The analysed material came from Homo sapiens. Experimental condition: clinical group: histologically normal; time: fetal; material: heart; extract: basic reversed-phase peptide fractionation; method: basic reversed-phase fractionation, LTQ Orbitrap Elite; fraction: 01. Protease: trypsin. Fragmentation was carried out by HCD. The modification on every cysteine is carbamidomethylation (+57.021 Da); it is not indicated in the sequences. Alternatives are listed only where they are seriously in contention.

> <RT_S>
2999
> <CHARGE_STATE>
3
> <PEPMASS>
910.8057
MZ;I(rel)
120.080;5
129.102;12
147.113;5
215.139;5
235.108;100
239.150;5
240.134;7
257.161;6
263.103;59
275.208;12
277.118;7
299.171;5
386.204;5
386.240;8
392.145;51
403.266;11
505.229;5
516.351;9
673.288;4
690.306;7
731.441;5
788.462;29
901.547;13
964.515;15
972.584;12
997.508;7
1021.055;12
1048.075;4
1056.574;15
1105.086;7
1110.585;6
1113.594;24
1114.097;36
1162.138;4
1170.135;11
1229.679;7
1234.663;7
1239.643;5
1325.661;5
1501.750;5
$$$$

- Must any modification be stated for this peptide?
  Nope.

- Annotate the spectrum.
  120.080: imm. F
129.102: y1-H2O
147.113: y1
235.108: a2
257.161: int(QK)
263.103: b2
275.208: y2
277.118: int(FE)
299.171: int(LNA)
386.204: int(LGSQ)
386.240: y3-NH3
392.145: b3
403.266: y3
505.229: b4
516.351: y4
673.288: b6-NH3
690.306: b6
731.441: y6
788.462: y7
901.547: y8
964.515: y17^2+
972.584: y9
1021.055: y18^2+
1056.574: y19^2+
1105.086: y20-NH3^2+
1113.594: y20^2+
1114.097: y20^2+ 13C
1170.135: y21^2+
1229.679: y11
1234.663: y22^2+
1239.643: b11-H2O

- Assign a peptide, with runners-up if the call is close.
  DFELNALNARIEDEQALGSQLQKK, 99%

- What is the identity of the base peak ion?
  m/z 235.108 is due to a2, that is, the first 2 residues (DF), charge 1+, minus CO.

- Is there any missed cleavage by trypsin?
  2 skipped, after R10 and K23.

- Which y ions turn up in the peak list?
  y1, y2, y3, y4, y6, y7, y8, y9, y11, y17, y18, y19, y20, y21 and y22.

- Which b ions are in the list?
  b2, b3, b4 and b6.